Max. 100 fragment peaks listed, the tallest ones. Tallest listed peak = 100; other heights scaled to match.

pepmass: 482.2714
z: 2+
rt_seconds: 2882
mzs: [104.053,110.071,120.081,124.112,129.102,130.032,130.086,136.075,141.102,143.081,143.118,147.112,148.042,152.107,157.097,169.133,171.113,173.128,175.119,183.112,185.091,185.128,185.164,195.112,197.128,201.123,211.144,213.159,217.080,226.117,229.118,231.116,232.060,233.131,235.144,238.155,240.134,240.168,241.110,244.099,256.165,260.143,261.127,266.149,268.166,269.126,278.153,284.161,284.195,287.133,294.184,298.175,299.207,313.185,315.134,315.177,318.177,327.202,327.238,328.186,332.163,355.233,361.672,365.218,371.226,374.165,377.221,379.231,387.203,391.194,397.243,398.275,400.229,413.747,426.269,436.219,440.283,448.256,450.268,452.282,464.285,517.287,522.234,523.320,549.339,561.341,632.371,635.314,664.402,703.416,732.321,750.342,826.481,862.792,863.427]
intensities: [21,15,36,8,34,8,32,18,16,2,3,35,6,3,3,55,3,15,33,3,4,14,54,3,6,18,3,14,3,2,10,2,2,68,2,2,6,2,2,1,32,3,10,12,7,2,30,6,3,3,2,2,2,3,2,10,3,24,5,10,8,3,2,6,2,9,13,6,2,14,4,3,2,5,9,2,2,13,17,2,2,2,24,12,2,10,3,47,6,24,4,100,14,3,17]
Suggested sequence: M[+15.9949]IAALAVMK
Match confidence: almost certain, 99%
PTMs: oxidation on M1; Monoisotopic mass: 962.5293 Da; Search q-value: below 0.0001; Source protein: DUF5940 domain-containing protein (HMPREF9195_01244, A0AA87TGM3)
Peak assignments: y1 at 147.112, y2 at 278.153, y3 at 377.221, y4 at 448.256, y5 at 561.341, y6 at 632.371, y7 at 703.416, b2 at 261.127, b3 at 332.163, y1-H2O at 129.102, y1-NH3 at 130.086, y2-H2O at 260.143, b2-CH4SO at 197.128, b3-CH4SO at 268.166, b5-CH4SO at 452.282, b6-CH4SO at 523.320, a2 at 233.131, prec-CH4SO++ at 450.268, internal IAA at 256.165, internal LAV at 284.195, internal AALA at 327.202, internal ALAV at 355.233, imm. M at 104.053
Further peaks fit a co-eluting peptide: VLDLMSER/2 at m/z 481.75, with y1 at 175.119, b2 at 213.159, b3 at 328.186, y3 at 391.194, y4 at 522.234, y5 at 635.314, y6 at 750.342, y7 at 863.427

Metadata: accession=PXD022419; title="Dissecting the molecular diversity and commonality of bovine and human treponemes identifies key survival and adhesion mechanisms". Experimental condition: material: cell pellet. Peptides were generated by digestion with trypsin. Instrument used: Q Exactive.